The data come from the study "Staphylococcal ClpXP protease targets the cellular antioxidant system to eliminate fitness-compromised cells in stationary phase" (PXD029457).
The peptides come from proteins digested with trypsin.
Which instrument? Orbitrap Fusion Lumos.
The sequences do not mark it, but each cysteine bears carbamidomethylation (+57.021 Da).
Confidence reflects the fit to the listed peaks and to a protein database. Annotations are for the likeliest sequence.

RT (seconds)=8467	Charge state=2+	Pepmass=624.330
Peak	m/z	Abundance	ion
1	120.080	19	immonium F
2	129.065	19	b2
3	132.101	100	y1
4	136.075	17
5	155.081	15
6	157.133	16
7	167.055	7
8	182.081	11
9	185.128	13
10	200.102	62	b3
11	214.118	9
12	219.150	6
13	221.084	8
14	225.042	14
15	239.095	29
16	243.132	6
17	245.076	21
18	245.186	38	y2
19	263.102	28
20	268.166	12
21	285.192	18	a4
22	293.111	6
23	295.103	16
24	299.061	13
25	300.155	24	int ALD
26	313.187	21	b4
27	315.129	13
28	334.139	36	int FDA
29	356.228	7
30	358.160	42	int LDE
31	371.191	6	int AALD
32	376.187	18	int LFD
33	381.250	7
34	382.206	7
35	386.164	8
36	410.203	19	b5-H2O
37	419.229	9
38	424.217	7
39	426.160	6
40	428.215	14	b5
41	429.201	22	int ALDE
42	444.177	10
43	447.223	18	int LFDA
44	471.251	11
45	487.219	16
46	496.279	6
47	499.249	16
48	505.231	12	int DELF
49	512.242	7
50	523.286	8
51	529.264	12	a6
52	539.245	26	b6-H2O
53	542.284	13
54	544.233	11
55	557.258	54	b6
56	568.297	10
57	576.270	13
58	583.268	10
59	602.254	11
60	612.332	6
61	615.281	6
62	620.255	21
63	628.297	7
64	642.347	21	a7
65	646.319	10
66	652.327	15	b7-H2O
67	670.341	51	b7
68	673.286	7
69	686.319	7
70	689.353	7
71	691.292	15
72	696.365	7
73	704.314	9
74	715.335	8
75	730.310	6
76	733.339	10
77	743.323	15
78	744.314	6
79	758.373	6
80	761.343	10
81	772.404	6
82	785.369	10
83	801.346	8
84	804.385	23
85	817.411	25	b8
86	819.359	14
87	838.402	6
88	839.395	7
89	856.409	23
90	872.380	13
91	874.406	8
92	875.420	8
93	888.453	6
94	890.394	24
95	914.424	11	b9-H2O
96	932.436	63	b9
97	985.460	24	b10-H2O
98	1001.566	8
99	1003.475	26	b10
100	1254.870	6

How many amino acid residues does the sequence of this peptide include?
Length: 12 residues.

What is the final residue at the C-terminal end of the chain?
That is leucine or isoleucine (L/I).

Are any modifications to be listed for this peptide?
Modifications to report: none.

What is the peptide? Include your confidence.
1) GAALDELFDAIL	very high, 99%

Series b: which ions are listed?
b2, b3, b4, b5, b6, b7, b8, b9 and b10.

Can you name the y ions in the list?
y1 and y2.

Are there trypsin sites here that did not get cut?
No, none.